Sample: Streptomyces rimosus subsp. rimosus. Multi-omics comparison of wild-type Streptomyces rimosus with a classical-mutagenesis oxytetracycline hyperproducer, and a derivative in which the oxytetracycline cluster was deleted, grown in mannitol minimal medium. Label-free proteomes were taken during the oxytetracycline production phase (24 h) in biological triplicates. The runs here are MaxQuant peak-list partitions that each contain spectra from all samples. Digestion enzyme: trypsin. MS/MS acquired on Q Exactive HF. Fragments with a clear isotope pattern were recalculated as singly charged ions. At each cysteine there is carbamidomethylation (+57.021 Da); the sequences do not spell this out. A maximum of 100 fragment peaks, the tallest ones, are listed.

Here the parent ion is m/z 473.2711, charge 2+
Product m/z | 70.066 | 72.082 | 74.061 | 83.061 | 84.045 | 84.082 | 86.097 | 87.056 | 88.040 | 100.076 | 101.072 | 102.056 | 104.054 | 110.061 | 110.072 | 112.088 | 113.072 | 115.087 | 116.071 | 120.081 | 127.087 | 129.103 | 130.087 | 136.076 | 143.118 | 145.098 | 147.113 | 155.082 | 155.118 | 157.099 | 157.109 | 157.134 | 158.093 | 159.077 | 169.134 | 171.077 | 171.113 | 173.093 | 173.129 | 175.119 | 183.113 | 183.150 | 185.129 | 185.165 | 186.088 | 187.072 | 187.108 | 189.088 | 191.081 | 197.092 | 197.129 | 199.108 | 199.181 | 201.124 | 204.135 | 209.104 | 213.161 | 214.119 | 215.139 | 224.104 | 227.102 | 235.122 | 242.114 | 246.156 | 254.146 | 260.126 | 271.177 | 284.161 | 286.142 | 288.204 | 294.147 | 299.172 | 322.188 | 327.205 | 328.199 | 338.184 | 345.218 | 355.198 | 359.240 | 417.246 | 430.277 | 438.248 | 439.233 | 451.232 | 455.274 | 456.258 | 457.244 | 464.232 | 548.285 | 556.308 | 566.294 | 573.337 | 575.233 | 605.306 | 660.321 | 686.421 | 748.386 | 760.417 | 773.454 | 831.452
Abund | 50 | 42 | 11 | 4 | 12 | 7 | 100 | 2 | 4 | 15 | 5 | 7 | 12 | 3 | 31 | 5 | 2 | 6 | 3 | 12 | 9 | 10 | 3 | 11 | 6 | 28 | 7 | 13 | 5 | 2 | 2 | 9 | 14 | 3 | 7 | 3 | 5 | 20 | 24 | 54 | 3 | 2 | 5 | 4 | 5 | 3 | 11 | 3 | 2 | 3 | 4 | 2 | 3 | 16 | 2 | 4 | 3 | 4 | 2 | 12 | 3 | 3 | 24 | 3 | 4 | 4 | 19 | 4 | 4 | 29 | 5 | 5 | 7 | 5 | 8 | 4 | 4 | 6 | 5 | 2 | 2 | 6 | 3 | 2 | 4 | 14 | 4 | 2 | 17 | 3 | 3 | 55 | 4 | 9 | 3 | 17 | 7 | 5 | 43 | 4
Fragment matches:
- 86.10: Imm-L/I
- 573.34: y_5+
- 175.12: y_1+
- 773.45: y_7+
- 72.08: Imm-V
- 288.20: y_2+
- 145.10: a_2+
- 173.13: int(SL-CO)
- 242.11: b_3-H2O+
- 173.09: b_2+
- 271.18: y_2-NH3+
- 686.42: y_6+
- 201.12: int(SL)
- 456.26: y_4-H2O+
- 158.09: y_1-NH3+
- 155.08: b_2-H2O+
- 84.05: Imm-E-H2O
- 74.06: Imm-T
- 129.10: int(VG-CO)
- 102.06: Imm-E
- 355.20: b_4-H2O+
- 112.09: Imm-R-NH3
- 185.17: int(LV-CO)
- 260.13: b_3+
- 286.14: int(VGE)
- 457.24: y_4-NH3+
- 556.31: y_5-NH3+
- 183.11: int(SL-H2O)
- 187.07: int(GE)
- 189.09: int(TS)
- 213.16: int(LV)
- 171.08: int(TS-H2O)
- 159.08: int(GE-CO)
- 417.25: y_3+
- 157.11: y_1-H2O+
- 157.10: int(VG)
Leading candidate: ATSLVGELR
Conf.: confident, 99%
Not ruled out: none
Share of listed intensity explained: 60% | Cleavages seen: 6 of 8 | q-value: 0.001 | Protein match: ATP-grasp domain-containing protein (SRIMR7_39975, A0ABY3ZES8) | Order not shown by the fragments: A1-T2, V5-G6